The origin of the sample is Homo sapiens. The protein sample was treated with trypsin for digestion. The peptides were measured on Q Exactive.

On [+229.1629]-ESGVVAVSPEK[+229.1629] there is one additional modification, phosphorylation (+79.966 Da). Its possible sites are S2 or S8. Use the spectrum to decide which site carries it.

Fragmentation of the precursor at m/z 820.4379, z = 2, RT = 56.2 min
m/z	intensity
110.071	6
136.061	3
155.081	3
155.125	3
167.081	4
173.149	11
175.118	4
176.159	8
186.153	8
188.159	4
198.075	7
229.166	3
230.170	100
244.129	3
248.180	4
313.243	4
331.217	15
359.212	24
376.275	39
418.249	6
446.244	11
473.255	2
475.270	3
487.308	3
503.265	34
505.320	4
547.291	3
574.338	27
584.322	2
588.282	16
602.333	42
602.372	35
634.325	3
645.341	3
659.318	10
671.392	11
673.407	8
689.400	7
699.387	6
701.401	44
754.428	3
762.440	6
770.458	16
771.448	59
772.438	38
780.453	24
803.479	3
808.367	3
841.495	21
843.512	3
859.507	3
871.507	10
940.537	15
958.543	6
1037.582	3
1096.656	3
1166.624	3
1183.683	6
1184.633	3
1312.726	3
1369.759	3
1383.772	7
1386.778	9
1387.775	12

With the modification on S8 there is a fit to b4 at 602.333, b5 at 701.401 and b6 at 772.438; with it on S2 there is not. S8 is the site: [+229.1629]-ESGVVAVS[+79.9663]PEK[+229.1629].

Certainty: very high, 99%
Fragment matches: {"cleaved tag": 230.170, "internal SGV": 244.129, "a1": 331.217, "b1": 359.212, "y1": 376.275, "a2": 418.249, "b2": 446.244, "a3": 475.270, "y2-H2O": 487.308, "b3": 503.265, "y2": 505.320, "a4": 574.338, "b4-H2O": 584.322, "b4": 602.333, "y3": 602.372, "y4-H3PO4": 671.392, "a5": 673.407, "b5": 701.401, "b6-H2O": 754.428, "y5-H3PO4": 770.458, "parent-H3PO4++": 771.448, "b6": 772.438, "y6-H3PO4": 841.495, "a7": 843.512, "b7": 871.507, "b9-H3PO4": 1037.582, "y9-H3PO4": 1096.656, "b10-H3PO4": 1166.624, "y10-H3PO4": 1183.683}